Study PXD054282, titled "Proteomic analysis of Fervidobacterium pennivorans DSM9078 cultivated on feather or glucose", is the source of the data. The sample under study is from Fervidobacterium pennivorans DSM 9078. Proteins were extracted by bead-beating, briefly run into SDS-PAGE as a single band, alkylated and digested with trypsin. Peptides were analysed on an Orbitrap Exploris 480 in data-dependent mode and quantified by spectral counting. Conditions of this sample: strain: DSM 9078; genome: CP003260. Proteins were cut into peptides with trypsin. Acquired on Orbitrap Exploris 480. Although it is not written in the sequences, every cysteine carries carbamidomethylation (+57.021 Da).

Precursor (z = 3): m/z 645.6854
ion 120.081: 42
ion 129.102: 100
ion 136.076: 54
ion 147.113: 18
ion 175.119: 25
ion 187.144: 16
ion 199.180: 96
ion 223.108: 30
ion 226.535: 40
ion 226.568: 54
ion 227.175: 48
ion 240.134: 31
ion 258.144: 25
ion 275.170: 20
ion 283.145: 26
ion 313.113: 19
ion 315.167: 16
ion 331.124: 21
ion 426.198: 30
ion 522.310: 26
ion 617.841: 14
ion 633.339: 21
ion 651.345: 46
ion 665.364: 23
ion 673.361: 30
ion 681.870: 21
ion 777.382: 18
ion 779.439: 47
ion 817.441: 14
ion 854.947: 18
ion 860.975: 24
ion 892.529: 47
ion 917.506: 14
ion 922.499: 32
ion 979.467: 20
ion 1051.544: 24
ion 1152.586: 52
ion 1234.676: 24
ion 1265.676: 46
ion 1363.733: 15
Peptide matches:
#1 ILENSIITESGIFKDQK - 0.99
Modifications: none; Precursor mass error: -0.9 ppm; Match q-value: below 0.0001; Source protein: Rad50/SbcC-type AAA domain-containing protein (Ferpe_1483, H9UDF9); Position in protein: 146-162; Neutral mass: 1934.034 Da; Order taken from the database: E3-I6, S10-I12, F13-D15
What each peak is: imm F (120.081), y1-H2O (129.102), y1 (147.113), a2 (199.180), b2 (227.175), y2-NH3 (258.144), y2 (275.170), internal ENS-H2O (313.113), internal NSI (315.167), internal ENS (331.124), y11(2+) (633.339), y5 (665.364), y15(2+) (854.947), y8 (922.499), y9 (1051.544), y10 (1152.586), y11 (1265.676)